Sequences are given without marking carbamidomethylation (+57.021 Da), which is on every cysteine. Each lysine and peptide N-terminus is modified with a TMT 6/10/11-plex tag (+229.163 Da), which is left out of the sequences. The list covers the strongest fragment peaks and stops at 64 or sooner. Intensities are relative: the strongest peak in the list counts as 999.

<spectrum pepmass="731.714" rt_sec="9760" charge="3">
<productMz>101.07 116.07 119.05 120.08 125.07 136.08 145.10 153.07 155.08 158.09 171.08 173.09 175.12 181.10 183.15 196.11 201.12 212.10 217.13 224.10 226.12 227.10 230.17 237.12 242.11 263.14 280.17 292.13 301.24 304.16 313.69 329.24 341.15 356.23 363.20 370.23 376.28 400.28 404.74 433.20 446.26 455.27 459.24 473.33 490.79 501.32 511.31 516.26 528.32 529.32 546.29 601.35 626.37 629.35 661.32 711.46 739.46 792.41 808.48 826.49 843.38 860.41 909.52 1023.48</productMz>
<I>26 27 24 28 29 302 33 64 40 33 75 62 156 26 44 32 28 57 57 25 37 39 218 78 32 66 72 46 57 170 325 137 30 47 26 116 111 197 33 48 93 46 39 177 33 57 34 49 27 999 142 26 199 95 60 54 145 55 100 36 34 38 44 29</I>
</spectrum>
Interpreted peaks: 175.12 (y1 +R) | 304.16 (y2 +E) | 433.20 (y3 +E) | 546.29 (y4 +L) | 661.32 (y5 +D) | 860.41 (y7 +QA) | 1023.48 (y8 +Y) | 329.24 (b1 +V) | 400.28 (b2 +A) | 529.32 (b3 +E) | 626.37 (b4 +P) | 739.46 (b5 +L) | 826.49 (b6 +S) | 158.09 (y1-NH3) | 843.38 (y7-NH3) | 511.31 (b3-H2O) | 808.48 (b6-H2O) | 909.52 (b7-H2O) | 301.24 (a1) | 501.32 (a3) | 711.46 (a5) | 145.10 (internal-TA-CO) | 155.08 (internal-TA-H2O) | 173.09 (internal-TA) | 201.12 (internal-LS) | 227.10 (internal-EP) | 292.13 (internal-YQ) | 101.07 (imm Q) | 136.08 (imm Y) | 230.17 (cleaved tag)
Putative peptide: VAEPLSTAATYQADLEER
ID confidence: 0.99
PTMs: only the fixed ones; Share of listed intensity explained: 63%; Cleavages seen: 13 of 17; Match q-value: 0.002; Termini: one end was not made by the enzyme; Order taken from the database: T7-T10, Q12-A13

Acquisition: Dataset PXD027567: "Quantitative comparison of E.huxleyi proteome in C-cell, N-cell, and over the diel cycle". Taxonomy: Emiliania huxleyi. The protein sample was treated with trypsin for digestion. Note that the data were acquired on Q Exactive HF with HCD fragmentation.